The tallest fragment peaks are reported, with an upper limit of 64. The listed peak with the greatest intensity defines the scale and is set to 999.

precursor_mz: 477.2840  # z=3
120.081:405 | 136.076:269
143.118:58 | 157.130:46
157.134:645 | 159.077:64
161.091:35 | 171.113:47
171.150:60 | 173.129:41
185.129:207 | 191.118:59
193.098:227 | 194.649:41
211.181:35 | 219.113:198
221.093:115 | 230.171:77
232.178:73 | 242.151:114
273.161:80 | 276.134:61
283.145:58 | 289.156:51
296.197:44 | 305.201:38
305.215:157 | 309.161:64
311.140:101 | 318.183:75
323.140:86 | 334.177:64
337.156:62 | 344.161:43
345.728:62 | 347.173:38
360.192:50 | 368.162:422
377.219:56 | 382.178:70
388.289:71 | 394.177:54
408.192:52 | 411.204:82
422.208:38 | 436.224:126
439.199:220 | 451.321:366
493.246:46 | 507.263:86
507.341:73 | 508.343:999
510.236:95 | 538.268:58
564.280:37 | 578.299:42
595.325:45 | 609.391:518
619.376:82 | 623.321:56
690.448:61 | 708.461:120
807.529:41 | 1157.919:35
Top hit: ALGYFAVVTGK[TMTpro], 0.99
Modified residues: a TMTpro tag on K11; Calculated mass: 1428.8301 Da; Mass error: +0.0 ppm; Matched intensity: 75%; Bonds covered: 7 of 10; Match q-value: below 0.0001; Measured neutral mass: 1428.830 Da; Order taken from the database: A1-L2, Y4-A6
Fragment ions: 120.081 -> immonium F | 136.076 -> immonium Y | 143.118 -> int. LG-CO | 157.134 -> a2 | 159.077 -> int. TG | 171.113 -> int. LG | 185.129 -> b2 | 191.118 -> int. FA-CO | 193.098 -> int. GY-CO | 219.113 -> int. FA | 221.093 -> int. GY | 242.151 -> b3 | 283.145 -> int. YF-CO | 296.197 -> y3-H2O^2 | 305.201 -> y3^2 | 305.215 -> intact tag | 311.140 -> int. YF | 318.183 -> int. FAV | 334.177 -> int. LGY | 345.728 -> y4-H2O^2 | 368.162 -> int. GYF | 382.178 -> int. YFA | 439.199 -> int. GYFA | 451.321 -> y1 | 508.343 -> y2 | 595.325 -> a6 | 609.391 -> y3 | 623.321 -> b6 | 690.448 -> y4-H2O | 708.461 -> y4 | 807.529 -> y5

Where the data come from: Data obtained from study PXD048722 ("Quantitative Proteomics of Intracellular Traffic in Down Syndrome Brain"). Material from Mus musculus was analysed. Conditions of this sample: strain: Ts65Dn x B6C3F1 offspring; material: cerebral cortex synaptic fraction; extract: Triton-insoluble synaptic fraction. Protease: trypsin. The experiment used Orbitrap Fusion as its mass spectrometer.